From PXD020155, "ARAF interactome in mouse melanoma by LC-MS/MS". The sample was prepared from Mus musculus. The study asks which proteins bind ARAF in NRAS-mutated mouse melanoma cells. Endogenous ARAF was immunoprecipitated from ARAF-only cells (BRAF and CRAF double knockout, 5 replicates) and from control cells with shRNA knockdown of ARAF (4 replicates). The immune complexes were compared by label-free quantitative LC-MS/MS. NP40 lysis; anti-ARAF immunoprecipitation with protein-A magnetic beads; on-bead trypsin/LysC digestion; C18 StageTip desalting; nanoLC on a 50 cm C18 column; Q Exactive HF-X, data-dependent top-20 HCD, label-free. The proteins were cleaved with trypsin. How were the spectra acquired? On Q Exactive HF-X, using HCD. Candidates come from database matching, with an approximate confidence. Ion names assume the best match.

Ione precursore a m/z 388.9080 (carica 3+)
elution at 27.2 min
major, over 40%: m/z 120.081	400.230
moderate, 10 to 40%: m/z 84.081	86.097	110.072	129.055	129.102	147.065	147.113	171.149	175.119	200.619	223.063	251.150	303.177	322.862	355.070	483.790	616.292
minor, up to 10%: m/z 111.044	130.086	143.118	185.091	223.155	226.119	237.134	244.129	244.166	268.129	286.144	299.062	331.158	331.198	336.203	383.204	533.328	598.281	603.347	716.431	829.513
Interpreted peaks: 84.081 (imm K-NH3), 86.097 (imm L/I), 110.072 (imm H), 129.102 (y1-H2O), 130.086 (y1-NH3), 147.113 (y1), 171.149 (a2), 244.166 (y2), 322.862 (y9^3), 331.198 (y3), 336.203 (b3), 483.790 (y9^2), 533.328 (y10^2), 603.347 (y6), 716.431 (y7), 829.513 (y8)
Proposed peptide: VVHLLSGKSPK (prob. 99%)
Formula: C53H93N15O14 | Theoretical neutral mass: 1163.7026 Da | Matched intensity: 31% | Bonds covered: 8 of 10 | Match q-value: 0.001 | Organism: Mus musculus | Residues whose order the peaks leave open: S6-K8